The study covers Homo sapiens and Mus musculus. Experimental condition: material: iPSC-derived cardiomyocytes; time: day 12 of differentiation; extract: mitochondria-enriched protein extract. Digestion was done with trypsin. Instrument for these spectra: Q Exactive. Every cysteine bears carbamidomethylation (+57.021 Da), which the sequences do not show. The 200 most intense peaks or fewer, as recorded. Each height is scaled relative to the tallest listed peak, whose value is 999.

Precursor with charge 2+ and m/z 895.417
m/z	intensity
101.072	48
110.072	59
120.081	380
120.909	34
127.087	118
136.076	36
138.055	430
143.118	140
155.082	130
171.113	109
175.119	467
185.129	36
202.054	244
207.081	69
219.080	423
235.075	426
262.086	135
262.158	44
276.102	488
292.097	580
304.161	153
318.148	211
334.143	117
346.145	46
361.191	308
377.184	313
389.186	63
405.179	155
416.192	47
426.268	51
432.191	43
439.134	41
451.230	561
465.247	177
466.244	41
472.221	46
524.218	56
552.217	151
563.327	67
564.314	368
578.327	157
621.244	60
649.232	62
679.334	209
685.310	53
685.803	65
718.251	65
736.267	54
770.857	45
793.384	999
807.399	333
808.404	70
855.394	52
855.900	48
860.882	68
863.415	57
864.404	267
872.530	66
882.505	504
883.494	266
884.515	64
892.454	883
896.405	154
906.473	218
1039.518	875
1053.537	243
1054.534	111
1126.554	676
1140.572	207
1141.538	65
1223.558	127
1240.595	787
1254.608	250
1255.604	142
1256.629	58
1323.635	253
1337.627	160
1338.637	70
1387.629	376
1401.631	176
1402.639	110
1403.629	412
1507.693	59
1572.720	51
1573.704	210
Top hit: AM[+15.9949]GIM[+15.9949]NSFLNDIFER (firm, 99%)
Molecular formula: C77H120N20O25S2
Matched intensity: 33%
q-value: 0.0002
Measured neutral mass: 1788.819 Da
Residues the ladder does not order: A1-M2, N10-D11
Marked peaks:
120.08  imm(F)
155.08  b2-CH4SO
175.12  y1
219.08  b2
276.10  b3
304.16  y2
318.15  M[+15.9949]GI internal
361.19  a4
389.19  b4
432.19  GIM[+15.9949]N internal
451.23  y3
472.22  b5-CH4SO
564.31  y4
793.38  y6
863.42  precursor-CH4SO^2
906.47  y7
1053.54  y8
1054.53  y8 13C
1140.57  y9
1254.61  y10
1255.60  y10 13C